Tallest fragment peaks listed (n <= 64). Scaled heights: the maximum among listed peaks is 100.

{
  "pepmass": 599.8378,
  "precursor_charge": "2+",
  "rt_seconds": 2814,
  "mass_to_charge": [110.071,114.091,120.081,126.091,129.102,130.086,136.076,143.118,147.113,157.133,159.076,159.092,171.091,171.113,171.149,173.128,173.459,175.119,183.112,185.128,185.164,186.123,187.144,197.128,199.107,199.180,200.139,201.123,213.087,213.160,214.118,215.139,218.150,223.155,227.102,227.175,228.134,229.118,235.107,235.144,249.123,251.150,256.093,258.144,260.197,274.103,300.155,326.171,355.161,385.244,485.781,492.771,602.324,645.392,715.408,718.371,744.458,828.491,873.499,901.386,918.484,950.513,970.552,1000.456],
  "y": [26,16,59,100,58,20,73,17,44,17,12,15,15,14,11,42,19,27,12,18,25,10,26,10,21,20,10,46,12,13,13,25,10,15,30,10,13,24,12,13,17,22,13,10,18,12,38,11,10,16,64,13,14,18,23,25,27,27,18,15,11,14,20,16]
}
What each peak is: y9++ at 485.781 | y1-H2O at 129.102 | a2 at 201.123 | y1 at 147.113 | y7 at 744.458 | b2 at 229.118 | y1-NH3 at 130.086 | y9 at 970.552 | y8 at 873.499 | y6 at 645.392 | b3 at 326.171 | y2-H2O at 200.139 | y2 at 218.150 | y5-NH3++ at 258.144
Best hit: IDPEVLNSLAK (confident, 99%)
PTMs: none | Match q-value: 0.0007 | Measured neutral mass: 1197.661 Da

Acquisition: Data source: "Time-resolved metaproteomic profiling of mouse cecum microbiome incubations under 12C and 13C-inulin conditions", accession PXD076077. Protein cleavage by trypsin. Precursors were fragmented using HCD; instrument: Orbitrap Fusion.